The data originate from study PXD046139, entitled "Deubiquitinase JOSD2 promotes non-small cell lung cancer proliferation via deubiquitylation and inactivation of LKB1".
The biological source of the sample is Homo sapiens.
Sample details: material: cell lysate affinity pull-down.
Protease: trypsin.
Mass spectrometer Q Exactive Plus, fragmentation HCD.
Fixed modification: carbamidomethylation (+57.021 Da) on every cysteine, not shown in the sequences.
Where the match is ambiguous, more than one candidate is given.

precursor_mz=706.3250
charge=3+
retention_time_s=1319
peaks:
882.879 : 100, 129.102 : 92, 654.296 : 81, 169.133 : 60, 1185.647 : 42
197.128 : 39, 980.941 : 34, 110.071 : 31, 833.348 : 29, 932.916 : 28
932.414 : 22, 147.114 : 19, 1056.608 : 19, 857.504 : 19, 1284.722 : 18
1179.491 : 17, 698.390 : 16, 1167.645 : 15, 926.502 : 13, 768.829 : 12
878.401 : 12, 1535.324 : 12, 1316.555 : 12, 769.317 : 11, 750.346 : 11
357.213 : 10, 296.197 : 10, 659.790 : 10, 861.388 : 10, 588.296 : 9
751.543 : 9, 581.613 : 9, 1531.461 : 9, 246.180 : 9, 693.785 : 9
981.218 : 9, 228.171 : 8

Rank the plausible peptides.
GVPVVEGYHGEDQSDQCLK
Match probability: 99%

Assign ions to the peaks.
110.071 -> immonium H, 129.102 -> a2, 147.114 -> y1, 169.133 -> int VP-CO, 197.128 -> int VP, 296.197 -> int VPV, 654.296 -> y17+++, 750.346 -> y6, 768.829 -> y13++, 833.348 -> y14++, 861.388 -> y7-NH3, 878.401 -> y7, 882.879 -> y15++, 932.414 -> y16++, 932.916 -> y16++ iso1, 980.941 -> y17++, 1179.491 -> y10, 1316.555 -> y11